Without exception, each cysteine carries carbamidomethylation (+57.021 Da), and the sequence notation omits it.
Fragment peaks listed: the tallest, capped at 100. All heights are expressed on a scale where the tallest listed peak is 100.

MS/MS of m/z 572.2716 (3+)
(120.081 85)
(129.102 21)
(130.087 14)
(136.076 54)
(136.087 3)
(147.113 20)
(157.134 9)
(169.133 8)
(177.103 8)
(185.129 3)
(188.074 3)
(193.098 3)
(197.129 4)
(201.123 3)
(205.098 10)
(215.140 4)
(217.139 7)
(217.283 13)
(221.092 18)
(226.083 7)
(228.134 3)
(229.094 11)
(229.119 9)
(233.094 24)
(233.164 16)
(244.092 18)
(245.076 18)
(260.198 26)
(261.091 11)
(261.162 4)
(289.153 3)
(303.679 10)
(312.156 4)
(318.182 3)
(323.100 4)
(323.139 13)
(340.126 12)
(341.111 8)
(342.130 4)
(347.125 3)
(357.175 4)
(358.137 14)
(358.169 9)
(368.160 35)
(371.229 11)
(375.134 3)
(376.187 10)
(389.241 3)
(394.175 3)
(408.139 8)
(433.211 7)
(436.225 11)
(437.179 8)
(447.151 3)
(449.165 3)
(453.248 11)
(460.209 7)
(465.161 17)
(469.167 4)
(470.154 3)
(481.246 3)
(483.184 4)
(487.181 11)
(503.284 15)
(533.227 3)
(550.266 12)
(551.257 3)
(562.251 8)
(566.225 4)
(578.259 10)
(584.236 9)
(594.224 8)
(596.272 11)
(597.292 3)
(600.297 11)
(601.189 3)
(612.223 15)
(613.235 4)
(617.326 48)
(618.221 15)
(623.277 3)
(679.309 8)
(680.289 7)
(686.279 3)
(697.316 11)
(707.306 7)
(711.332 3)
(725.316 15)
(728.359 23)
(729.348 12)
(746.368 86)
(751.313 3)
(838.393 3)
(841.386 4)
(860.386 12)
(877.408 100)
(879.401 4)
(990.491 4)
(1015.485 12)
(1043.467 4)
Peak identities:
147.113: y1 +K
260.198: y2 +L
389.241: y3 +E
503.284: y4 +N
617.326: y5 +N
746.368: y6 +E
877.408: y7 +M
990.491: y8 +I
221.092: b2 +YG
368.160: b3 +F
481.246: b4 +I
596.272: b5 +D
725.316: b6 +E
838.393: b7 +I
129.102: y1-H2O
130.087: y1-NH3
371.229: y3-H2O
600.297: y5-NH3
728.359: y6-H2O
729.348: y6-NH3
860.386: y7-NH3
578.259: b5-H2O
707.306: b6-H2O
193.098: a2
453.248: a4
697.316: a6
177.103: int. GF-CO
201.123: int. ID-CO
205.098: int. GF
226.083: int. EN-H2O
229.094: int. NN
229.119: int. ID
233.094: int. ME-CO
233.164: int. FI-CO
244.092: int. EN
245.076: int. DE
261.091: int. ME
261.162: int. FI
318.182: int. GFI
340.126: int. ENN-H2O
357.175: int. NEL
358.137: int. ENN
375.134: int. MEN
376.187: int. FID
433.211: int. GFID
487.181: int. ENNE
120.081: F immonium
136.076: Y immonium
Proposed sequence: YGFIDEIMENNELK
Confidence: 99%
Other contenders: n/a
PTMs: none
Theoretical neutral mass: 1713.7920 Da
Error: +0.6 ppm
Matched intensity: 73%
Cleavages seen: 12 of 13
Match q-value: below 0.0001
Protein's organism: Streptococcus mutans
Neutral mass: 1713.793 Da
Order taken from the database: Y1-G2

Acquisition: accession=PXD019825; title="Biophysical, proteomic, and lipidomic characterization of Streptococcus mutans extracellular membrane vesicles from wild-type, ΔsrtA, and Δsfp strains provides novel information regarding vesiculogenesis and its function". The sample was taken from Streptococcus mutans serotype C. Proteins were proteolysed with trypsin. Acquired on Q Exactive HF.